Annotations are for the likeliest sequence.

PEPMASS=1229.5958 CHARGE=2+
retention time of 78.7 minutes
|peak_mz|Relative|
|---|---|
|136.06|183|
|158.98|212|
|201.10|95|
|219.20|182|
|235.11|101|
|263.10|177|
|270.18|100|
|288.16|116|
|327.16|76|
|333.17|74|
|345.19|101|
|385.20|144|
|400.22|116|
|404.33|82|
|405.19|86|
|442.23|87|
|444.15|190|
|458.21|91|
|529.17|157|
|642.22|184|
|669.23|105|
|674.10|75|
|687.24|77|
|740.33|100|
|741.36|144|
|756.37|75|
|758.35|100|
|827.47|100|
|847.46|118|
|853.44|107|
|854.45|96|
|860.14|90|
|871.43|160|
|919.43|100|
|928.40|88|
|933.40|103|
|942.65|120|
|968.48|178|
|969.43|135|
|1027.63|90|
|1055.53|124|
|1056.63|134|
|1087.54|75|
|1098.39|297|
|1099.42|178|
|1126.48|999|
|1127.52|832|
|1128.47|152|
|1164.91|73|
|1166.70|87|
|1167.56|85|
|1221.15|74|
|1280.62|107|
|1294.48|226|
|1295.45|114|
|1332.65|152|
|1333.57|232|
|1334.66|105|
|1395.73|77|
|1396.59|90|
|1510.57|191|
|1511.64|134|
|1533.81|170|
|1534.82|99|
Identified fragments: 219.20 y2 | 405.19 y3 | 1332.65 y14 | 263.10 b2 | 853.44 b7 | 968.48 b8 | 1055.53 b9 | 1126.48 b10 | 1294.48 b12 | 1395.73 b13 | 1510.57 b14 | 942.65 b19 2+ | 201.10 y2-H2O | 444.15 y4-H2O | 235.11 a2 | 1027.63 b21 2+ or a9 | 158.98 immonium W | 969.43 b8 M+1 | 1127.52 b10 M+1 | 1295.45 b12 M+1 | 1511.64 b14 M+1
Peptide matches:
  YVLTGRYDSAPATDGSGTALGWTV - high
Modified residues: none; Formula: C109H164N28O37; Error: -1.7 ppm; Share of listed intensity explained: 47%; Bonds covered: 11 of 23; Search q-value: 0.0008; Source protein: Streptavidin (P22629); Residues: 78-101; Protein's organism: Streptomyces avidinii; Order taken from the database: Y1-V2, L3-Y7, P11-A12, G15-A19, L20-G21, T23-V24

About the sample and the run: Protease for the digest: trypsin. Recorded with HCD fragmentation (instrument: Orbitrap Fusion). Fragment m/z values are accurate only to about 0.5.